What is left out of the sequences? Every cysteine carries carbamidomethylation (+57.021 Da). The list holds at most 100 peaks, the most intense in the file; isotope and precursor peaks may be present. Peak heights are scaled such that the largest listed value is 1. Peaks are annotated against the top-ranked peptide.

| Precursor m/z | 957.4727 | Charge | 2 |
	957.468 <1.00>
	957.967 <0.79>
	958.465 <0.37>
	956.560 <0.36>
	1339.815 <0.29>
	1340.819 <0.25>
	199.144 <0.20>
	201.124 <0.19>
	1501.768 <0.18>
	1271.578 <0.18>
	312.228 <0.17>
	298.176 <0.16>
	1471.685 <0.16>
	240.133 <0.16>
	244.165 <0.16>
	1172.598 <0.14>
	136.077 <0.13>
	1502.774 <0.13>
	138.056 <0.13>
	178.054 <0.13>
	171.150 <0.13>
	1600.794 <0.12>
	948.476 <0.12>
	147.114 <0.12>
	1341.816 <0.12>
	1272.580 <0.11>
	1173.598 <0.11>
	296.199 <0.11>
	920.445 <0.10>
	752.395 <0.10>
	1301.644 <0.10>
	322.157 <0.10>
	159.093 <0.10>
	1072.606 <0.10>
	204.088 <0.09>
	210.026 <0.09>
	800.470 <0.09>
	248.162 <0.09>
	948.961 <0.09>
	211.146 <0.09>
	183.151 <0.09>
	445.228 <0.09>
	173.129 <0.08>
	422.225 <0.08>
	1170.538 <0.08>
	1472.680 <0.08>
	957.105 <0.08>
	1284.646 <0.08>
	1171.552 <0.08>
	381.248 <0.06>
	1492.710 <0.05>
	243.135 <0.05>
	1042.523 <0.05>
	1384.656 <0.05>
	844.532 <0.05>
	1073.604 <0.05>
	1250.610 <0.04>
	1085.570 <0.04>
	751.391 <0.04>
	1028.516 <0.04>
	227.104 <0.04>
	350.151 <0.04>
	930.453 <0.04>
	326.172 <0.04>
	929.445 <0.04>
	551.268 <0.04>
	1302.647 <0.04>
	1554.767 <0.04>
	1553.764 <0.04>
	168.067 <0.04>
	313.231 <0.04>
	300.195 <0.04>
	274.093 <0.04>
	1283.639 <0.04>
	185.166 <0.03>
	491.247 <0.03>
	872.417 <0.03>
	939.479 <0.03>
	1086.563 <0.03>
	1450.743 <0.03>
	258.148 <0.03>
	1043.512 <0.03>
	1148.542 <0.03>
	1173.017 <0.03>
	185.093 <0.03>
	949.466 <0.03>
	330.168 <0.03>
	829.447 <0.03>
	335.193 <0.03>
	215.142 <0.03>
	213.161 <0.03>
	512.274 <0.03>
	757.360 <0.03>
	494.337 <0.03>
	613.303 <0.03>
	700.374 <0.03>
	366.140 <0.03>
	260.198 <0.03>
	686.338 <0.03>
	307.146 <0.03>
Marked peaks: none
Peptide call: no reliable match
Measured neutral mass: 1912.931 Da

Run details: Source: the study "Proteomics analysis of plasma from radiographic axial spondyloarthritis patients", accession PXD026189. In terms of species, the sample is from Homo sapiens. Sample details: material: depleted plasma; treatment: adalimumab; clinical group: axial spondyloarthritis, responder. Protein digestion was performed with trypsin. MS used: Q Exactive HF.